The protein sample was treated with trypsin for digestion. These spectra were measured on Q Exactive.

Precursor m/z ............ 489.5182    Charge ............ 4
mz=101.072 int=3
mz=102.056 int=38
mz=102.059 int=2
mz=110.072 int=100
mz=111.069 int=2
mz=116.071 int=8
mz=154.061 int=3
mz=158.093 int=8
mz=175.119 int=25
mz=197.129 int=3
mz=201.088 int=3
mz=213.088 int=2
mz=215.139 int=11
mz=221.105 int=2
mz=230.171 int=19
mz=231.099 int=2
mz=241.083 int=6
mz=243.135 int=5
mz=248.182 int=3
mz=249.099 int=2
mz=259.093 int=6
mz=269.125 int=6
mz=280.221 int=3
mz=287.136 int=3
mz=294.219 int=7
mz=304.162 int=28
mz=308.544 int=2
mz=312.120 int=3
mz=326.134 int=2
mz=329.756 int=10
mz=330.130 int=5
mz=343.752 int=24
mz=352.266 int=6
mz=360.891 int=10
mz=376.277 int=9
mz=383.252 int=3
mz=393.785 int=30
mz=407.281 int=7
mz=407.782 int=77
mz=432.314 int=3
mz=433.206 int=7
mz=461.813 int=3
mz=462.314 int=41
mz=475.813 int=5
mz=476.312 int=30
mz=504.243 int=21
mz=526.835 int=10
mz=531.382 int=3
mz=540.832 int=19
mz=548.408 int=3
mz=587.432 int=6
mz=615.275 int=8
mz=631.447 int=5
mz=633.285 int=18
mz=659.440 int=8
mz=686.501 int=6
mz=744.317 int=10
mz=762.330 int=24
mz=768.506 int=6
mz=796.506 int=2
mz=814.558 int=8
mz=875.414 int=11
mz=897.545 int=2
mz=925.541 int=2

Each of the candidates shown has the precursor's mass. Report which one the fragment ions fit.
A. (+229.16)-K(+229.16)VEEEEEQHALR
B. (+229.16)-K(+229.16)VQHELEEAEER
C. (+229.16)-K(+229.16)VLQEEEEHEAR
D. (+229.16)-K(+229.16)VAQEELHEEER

Candidate B: (+229.16)-K(+229.16)VQHELEEAEER.

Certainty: very strong
Peak identities: 175.119 y1, 304.162 y2, 433.206 y3, 504.243 y4, 633.285 y5, 762.330 y6, 875.414 y7, 587.432 b1, 294.219 b1 2+, 686.501 b2, 343.752 b2 2+, 814.558 b3, 407.782 b3 2+, 476.312 b4 2+, 540.832 b5 2+, 360.891 b5 3+, 158.093 y1-NH3, 287.136 y2-NH3, 615.275 y5-H2O, 744.317 y6-H2O, 201.088 internal EA, 215.139 internal EL-CO, 231.099 internal EE-CO, 241.083 internal EE-H2O, 243.135 internal EL, 259.093 internal EE, 312.120 internal EEA-H2O, 330.130 internal EEA, 101.072 imm(Q), 102.056 imm(E), 110.072 imm(H), 230.171 intact tag